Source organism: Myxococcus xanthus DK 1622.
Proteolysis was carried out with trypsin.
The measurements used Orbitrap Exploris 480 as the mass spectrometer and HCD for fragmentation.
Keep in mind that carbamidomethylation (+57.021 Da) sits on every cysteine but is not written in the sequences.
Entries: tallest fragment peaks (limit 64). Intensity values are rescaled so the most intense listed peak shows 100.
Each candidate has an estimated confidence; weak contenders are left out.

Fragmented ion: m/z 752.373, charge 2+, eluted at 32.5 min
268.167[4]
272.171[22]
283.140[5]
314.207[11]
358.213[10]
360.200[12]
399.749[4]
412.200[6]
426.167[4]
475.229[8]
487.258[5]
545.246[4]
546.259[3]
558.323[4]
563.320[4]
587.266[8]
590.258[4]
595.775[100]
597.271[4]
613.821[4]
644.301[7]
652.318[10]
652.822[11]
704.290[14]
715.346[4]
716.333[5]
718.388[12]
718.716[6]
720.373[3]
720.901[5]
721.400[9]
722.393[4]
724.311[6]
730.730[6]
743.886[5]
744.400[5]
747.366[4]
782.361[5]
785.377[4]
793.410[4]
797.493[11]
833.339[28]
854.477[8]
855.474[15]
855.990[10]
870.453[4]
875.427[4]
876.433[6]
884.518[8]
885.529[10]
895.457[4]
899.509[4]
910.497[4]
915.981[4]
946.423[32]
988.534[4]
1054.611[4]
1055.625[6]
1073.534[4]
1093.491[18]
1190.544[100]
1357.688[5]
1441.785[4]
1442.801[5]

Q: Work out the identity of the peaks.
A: 595.775 = y10++; 1190.544 = y10; 946.423 = y8; 833.339 = y7; 1093.491 = y9; 704.290 = y6; 360.200 = y3; 314.207 = b3; 652.822 = y11++ M+1; 652.318 = y11++; 358.213 = int IPF; 587.266 = y10-NH3++; 475.229 = y4; 487.258 = int PFLE; 590.258 = y5

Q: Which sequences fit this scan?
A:
  SLIPFLENDDANR	99%